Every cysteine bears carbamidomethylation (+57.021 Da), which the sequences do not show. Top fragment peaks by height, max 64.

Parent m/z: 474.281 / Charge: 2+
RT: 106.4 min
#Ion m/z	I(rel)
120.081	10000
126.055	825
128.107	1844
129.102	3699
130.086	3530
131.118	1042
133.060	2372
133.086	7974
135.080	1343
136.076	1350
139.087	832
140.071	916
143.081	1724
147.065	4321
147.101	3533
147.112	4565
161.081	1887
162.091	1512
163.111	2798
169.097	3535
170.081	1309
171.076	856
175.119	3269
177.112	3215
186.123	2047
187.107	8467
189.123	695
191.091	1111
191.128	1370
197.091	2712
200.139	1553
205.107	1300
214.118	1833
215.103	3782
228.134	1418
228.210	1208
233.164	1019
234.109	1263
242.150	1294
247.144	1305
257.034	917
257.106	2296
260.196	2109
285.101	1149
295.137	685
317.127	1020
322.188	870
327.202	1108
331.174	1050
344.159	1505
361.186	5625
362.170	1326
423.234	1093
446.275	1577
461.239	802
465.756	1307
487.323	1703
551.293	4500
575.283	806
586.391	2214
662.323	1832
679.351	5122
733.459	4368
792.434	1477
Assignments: y1 147.112, y2 260.196, y4 487.323, y5 586.391, y6 733.459, b2 215.103, b3 362.170, b4 461.239, b5 575.283, y1-H2O 129.102, y1-NH3 130.086, b2-H2O 197.091, b3-H2O 344.159, a2 187.107, internal VNI 327.202, internal FVN 361.186, imm F 120.081
Sequence: [Delta:H(2)C(2)]-STFVNILK
Assignment confidence: highly likely
PTMs: an acetaldehyde adduct on the N-terminus
Share of listed intensity explained: 40%
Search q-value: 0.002
Source protein: Deoxycytidine kinase (DCK, P27707)
Residues whose order the peaks leave open: S1-T2

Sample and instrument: Species sampled: Homo sapiens. Sample details: strain: MOLM-14; material: cells; genotype: NRAS G12C; extract: multiplexed kinase inhibitor bead enrichment. Proteolysis was carried out with trypsin. The instrument was Q Exactive HF, and the fragmentation method was HCD.